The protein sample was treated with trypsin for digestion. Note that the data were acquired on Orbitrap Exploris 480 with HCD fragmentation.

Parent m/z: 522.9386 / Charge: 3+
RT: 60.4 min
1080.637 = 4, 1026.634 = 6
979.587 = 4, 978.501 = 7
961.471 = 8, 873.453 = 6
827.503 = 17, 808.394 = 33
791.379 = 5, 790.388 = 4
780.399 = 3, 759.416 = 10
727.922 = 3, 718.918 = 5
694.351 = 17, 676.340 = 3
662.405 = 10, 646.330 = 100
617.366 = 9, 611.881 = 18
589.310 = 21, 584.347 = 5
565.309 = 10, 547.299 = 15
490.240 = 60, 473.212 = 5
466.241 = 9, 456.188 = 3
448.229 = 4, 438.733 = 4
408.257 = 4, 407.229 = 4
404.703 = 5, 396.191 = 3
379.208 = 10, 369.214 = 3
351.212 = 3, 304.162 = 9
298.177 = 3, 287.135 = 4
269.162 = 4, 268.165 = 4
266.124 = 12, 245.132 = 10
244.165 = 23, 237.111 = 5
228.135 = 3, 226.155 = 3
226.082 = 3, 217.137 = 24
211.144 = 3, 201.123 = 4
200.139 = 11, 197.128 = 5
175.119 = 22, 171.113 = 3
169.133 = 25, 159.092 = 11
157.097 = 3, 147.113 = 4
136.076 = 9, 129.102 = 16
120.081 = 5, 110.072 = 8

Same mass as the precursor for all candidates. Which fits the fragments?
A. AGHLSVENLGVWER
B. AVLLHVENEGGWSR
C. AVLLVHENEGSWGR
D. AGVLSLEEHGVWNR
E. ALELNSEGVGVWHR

Option A: AGHLSVENLGVWER.

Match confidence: very high, 99%
Fragment assignments:
110.072 imm(H)
129.102 int. GV-CO
157.097 int. GV
159.092 imm(W)
171.113 int. LG
175.119 y1+
200.139 int. NL-CO
201.123 int. LS
228.135 int. NL
237.111 y3-NH3++
266.124 b3+
287.135 y2-NH3+
304.162 y2+
351.212 a4+
379.208 b4+
396.191 b8-NH3++
404.703 b8++
448.229 b5-H2O+
466.241 b5+
473.212 y3-NH3+
490.240 y3+
547.299 b6-H2O+
565.309 b6+
589.310 y4+
646.330 y5+
676.340 b7-H2O+
694.351 b7+
759.416 y6+
780.399 a8+
790.388 b8-H2O+
808.394 b8+
873.453 y7+
961.471 b10-NH3+
978.501 b10+
Likely co-fragmented peptide: IMTPVAKPLPLYPK, charge 3, m/z 523.31; its peaks: y1+ 147.113, y2+ 244.165, b2+ 245.132, y3+ 407.229, y5+ 617.366, y7+ 827.503, y9+ 1026.634